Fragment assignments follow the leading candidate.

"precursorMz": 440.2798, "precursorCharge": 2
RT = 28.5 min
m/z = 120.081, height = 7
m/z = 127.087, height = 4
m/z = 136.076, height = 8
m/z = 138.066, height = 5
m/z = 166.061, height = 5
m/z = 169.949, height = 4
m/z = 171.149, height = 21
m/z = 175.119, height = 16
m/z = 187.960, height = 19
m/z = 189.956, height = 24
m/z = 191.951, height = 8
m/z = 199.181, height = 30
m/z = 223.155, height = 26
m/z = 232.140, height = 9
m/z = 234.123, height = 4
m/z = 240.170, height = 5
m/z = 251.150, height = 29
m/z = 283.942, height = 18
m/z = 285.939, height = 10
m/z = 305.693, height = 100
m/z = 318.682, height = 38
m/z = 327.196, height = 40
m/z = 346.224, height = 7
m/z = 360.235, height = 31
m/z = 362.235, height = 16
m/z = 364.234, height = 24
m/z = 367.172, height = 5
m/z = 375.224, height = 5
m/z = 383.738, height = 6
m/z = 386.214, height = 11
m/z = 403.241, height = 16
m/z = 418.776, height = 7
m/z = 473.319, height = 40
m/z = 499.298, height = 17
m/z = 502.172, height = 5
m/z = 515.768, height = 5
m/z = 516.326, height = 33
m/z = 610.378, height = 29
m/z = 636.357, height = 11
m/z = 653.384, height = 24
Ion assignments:
  175.119 y1+ +R
  232.140 y2+ +G
  403.241 y3+ +K[Carbamyl]
  516.326 y4+ +I
  653.384 y5+ +H
  327.196 y5++
  383.738 y6++ +L
  364.234 b3+ +LLH
  386.214 y3-NH3+
  499.298 y4-NH3+
  636.357 y5-NH3+
  318.682 y5-NH3++
  375.224 y6-NH3++
  346.224 b3-H2O+
  199.181 a2+
Possible sequences:
* LLHIK[Carbamyl]GR (good, 90%)
Formula: C39H70N14O9
Precursor mass error: +0.0 ppm
Matched intensity: 40%
Precursor neutral mass: 878.545 Da

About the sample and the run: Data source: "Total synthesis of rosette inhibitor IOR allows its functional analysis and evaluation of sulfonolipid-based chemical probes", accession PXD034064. Digestion enzyme: trypsin.